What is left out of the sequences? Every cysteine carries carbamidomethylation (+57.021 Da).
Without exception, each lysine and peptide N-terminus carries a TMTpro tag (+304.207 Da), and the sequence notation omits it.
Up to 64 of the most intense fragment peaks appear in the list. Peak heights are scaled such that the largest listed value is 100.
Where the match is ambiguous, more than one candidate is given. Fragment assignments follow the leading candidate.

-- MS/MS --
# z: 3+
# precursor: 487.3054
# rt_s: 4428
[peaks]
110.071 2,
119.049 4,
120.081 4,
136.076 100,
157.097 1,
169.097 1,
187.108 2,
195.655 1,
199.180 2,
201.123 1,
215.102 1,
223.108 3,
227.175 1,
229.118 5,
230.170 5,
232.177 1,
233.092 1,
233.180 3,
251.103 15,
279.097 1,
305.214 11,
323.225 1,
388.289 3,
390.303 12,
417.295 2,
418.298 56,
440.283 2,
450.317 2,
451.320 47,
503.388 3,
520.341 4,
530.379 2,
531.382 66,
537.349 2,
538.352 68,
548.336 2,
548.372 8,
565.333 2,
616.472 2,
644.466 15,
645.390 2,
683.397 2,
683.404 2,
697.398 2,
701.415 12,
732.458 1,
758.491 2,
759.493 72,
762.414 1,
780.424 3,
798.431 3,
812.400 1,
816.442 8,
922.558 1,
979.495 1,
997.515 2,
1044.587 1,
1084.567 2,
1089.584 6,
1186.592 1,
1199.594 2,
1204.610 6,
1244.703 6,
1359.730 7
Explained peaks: y1 +K (451.32) | y2 +S (538.35) | y3 +Y (701.42) | y4 +D (816.44) | b1 +I (418.30) | b2 +L (531.38) | b3 +L (644.47) | b4 +D (759.49) | b5 +Y (922.56) | y2-H2O (520.34) | y3-H2O (683.40) | y4-H2O (798.43) | a1 (390.30) | a2 (503.39) | a3 (616.47) | internal-LL-CO (199.18) | internal-LD-CO (201.12) | internal-YS-CO (223.11) | internal-LL (227.18) | internal-LD (229.12) | internal-YS-H2O (233.09) | internal-YS (251.10) | internal-DY (279.10) | imm. Y (136.08) | tag ion (305.21)
Proposed sequence: ILLDYSK
Conf.: 75%

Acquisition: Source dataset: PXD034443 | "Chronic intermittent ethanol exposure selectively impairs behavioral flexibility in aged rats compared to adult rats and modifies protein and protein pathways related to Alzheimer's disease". The sample was taken from Rattus norvegicus. The sample: material: hippocampus; time: young adult (8 weeks old at start); tmt mix: ethanol gavage and water gavage rats; fraction: 17. The protease used was trypsin. MS/MS acquired on Q Exactive HF.